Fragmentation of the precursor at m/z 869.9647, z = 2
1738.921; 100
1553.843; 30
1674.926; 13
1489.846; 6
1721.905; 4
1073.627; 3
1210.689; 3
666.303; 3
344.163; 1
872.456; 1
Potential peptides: {"GQPM[Oxidation]VHGALSVALSSIR": "possible, 60%"}
Measured neutral mass: 1737.915 Da
Assignments: PM[Oxidation]V internal 344.163, b6 666.303, y11 1073.627, y12 1210.689, y15-CH4SO 1489.846, y15 1553.843, precursor 1738.921

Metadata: The biological source of the sample is Mus musculus. The study examines the role of Lima1 in mouse embryos and pluripotent stem cells, including its control by the naive pluripotency circuit and its function in membrane blebbing and mitochondrial energetics. This proteomics dataset identifies potential Lima1 interactors by proximity-dependent biotinylation followed by enrichment of biotinylated peptides. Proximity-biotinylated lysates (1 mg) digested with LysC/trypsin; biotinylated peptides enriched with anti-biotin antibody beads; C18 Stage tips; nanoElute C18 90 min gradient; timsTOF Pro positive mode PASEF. Conditions of this sample: treatment: proximity-dependent biotinylation of Lima1 interactors; extract: anti-biotin antibody enrichment of biotinylated peptides. Proteins were cut into peptides with trypsin. For these measurements the instrument was timsTOF Pro. Processing: isotope clusters collapsed and converted to charge 1; other peaks left as measured.